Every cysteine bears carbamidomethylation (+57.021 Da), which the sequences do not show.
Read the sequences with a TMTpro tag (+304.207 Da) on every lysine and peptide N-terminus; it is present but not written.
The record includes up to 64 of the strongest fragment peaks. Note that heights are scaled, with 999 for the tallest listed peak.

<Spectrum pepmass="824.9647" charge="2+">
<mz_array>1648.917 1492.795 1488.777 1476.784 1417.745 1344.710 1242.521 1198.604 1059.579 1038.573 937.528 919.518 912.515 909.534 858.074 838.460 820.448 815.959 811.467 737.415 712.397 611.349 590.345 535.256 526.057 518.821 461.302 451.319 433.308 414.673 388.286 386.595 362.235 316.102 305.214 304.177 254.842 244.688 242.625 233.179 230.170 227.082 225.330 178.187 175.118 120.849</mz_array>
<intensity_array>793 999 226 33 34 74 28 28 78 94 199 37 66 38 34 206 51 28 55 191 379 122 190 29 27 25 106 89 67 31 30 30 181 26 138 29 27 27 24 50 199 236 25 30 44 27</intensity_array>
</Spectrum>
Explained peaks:
m/z 1648.917: p
m/z 712.397: y3
m/z 838.460: b5
m/z 937.528: b6
m/z 737.415: b4
m/z 590.345: b3
m/z 362.235: b1
m/z 305.214: intact tag
m/z 611.349: y2
m/z 461.302: b2
m/z 1038.573: b7
m/z 451.319: y1
m/z 1059.579: y6
m/z 433.308: a2
m/z 912.515: y5
m/z 811.467: y4
m/z 820.448: b5-H2O
m/z 909.534: a6
m/z 919.518: b6-H2O
m/z 815.959: p-H2O²⁺
m/z 1198.604: b8
Call: GVEFTVTCK [very strong, 99%]
Modified residues: only the fixed ones
Theoretical neutral mass: 1647.9151 Da
Precursor error: -0.2 ppm
Bond coverage: 8 of 8
Neutral mass: 1647.915 Da

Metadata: The proteins were cleaved with trypsin. Mass spectrometer used: Orbitrap Exploris 480. Fragment m/z values are singly charged equivalents where a charge could be assigned, and as recorded otherwise.